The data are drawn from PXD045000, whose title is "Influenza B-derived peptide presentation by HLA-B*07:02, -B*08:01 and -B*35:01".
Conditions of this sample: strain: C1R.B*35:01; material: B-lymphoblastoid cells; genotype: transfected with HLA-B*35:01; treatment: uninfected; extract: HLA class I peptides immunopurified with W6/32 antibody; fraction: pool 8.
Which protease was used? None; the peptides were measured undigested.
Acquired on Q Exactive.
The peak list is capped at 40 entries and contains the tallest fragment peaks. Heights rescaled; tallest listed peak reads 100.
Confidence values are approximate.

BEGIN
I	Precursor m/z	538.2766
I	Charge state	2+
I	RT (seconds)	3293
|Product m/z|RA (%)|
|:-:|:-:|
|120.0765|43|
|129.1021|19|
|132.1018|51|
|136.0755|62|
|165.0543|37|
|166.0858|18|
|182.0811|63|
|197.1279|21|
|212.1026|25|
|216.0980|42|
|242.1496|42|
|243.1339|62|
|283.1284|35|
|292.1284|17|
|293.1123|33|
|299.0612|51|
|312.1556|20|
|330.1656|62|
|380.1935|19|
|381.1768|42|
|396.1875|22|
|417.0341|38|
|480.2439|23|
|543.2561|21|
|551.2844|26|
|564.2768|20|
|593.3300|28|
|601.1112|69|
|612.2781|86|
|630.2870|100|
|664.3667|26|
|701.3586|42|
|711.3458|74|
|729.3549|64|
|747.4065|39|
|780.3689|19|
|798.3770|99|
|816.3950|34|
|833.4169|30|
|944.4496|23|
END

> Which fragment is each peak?
132.1018: y1, 543.2561: b5, 630.2870: b6, 729.3549: b7, 816.3950: b8, 944.4496: b9, 242.1496: y2-H2O, 243.1339: y2-NH3, 330.1656: y3-NH3, 612.2781: b6-H2O, 711.3458: b7-H2O, 798.3770: b8-H2O, 701.3586: a7, 212.1026: int PN, 216.0980: int SQ, 396.1875: int PSPN

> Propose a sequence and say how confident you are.
FPSPNSVSQL
Probability correct: 95%
Close rivals: -

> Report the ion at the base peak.
That peak, m/z 630.2870, is b6: the first 6 residues (FPSPNS), charge 1+.

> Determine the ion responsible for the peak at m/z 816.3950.
You are looking at b8 at m/z 816.3950, which corresponds to the first 8 residues (FPSPNSVS), charge 1+.

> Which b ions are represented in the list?
b5, b6, b7, b8 and b9.

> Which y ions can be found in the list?
y1.